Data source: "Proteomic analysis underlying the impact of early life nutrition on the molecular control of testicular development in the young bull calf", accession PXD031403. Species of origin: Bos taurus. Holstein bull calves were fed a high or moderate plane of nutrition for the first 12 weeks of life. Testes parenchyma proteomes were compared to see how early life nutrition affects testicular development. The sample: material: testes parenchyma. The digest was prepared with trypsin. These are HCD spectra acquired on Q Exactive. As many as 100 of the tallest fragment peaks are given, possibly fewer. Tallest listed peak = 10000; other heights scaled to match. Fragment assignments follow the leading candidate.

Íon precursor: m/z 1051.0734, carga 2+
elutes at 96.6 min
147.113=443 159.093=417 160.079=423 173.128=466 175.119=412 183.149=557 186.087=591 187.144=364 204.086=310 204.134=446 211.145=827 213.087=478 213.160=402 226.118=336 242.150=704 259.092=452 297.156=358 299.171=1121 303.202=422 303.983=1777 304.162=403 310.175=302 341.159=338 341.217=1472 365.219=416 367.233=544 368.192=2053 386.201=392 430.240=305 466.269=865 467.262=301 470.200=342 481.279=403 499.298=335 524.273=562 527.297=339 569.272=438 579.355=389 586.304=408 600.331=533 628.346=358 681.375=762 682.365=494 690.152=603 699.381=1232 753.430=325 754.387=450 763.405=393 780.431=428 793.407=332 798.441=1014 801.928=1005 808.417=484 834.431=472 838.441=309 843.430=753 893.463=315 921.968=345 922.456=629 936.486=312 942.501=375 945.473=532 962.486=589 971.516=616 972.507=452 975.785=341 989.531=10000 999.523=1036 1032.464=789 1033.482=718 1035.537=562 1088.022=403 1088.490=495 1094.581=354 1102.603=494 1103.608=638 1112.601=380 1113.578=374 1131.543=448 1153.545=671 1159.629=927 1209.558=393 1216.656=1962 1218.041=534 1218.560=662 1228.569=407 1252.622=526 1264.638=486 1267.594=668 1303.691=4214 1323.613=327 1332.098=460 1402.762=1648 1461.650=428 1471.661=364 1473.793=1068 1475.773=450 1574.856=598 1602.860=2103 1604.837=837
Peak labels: 147.113 y1+ +K, 365.219 y3+ +FA, 466.269 y4+ +T, 579.355 y5+ +I, 989.531 y9+, 1102.603 y10+ +L, 1159.629 y11+ +G, 1216.656 y12+ +G, 1303.691 y13+ +S, 1402.762 y14+ +V, 1473.793 y15+ +A, 1574.856 y16+ +T, 213.160 b2+ +VL, 341.217 b3+ +Q, 527.297 b4+ +W, 628.346 b5+ +T, 699.381 b6+ +A, 798.441 b7+ +V, 942.501 b9+ +SG, 999.523 b10+ +G, 1112.601 b11+ +L, 971.516 y9-H2O+, 972.507 y9-NH3+, 936.486 y18-NH3++, 681.375 b6-H2O+, 682.365 b6-NH3+, 780.431 b7-H2O+, 183.149 int(LP-CO), 211.145 int(LP), 242.150 int(LQ), 524.273 int(PPSEI), 159.093 W immonium, 1103.608 y10+ M+1
Top candidate: VLQWTAVSGGLPPSEITFAK - 99%
PTMs: none
Calculated mass: 2100.1255 Da
Error: +3.2 ppm
Explained intensity: 50%
Cleavages seen: 14 of 19
Protein: Arylsulfatase L (ARSL, A0AAA9SHX7)
Location: 108-127
Species: Bos taurus
Observed mass: 2100.132 Da
Order not fixed by the main ion series: V1-L2, P12-E15, F18-A19